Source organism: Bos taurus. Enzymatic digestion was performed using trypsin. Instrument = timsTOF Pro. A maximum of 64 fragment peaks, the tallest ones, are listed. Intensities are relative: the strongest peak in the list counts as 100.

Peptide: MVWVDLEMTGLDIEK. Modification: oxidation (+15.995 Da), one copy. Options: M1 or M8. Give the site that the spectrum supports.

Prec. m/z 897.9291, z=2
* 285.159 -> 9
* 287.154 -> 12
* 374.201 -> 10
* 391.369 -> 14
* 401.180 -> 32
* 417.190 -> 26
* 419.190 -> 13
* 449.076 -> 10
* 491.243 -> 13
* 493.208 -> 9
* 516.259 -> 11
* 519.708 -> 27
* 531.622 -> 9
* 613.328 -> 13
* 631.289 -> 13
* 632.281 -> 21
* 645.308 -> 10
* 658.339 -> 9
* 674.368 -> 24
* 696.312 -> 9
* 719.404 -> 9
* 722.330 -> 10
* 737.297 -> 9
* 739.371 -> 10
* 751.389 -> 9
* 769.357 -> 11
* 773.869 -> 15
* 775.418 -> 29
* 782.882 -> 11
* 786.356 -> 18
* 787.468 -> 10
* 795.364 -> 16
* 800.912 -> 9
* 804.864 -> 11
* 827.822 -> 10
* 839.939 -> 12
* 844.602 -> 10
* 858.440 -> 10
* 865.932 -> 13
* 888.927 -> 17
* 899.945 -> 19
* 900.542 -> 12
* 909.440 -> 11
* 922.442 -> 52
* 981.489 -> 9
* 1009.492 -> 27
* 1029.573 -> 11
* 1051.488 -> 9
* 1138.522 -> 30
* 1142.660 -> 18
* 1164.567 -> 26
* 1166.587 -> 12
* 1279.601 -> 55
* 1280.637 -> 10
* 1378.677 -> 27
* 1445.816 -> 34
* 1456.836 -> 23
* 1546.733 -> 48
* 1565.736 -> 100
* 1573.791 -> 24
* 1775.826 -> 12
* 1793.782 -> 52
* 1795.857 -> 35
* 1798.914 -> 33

Putting the modification on M8 matches y8 at 922.442, y11 at 1279.601 and y12 at 1378.677; putting it on M1 does not. M8 is the modified position, so the peptide reads MVWVDLEM[Oxidation]TGLDIEK.

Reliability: 99%
Matched peaks: internal WVD 401.18; b3 417.19; internal M[Oxidation]TGL 419.19; b4 516.26; b5 631.29; y6 674.37; y13-H2O++ 773.87; y7 775.42; y13++ 782.88; precursor-CH4SO++ 865.93; precursor-H2O++ 888.93; y8 922.44; y9 1051.49; y10 1164.57; y11 1279.60; y12 1378.68; y13-H2O 1546.73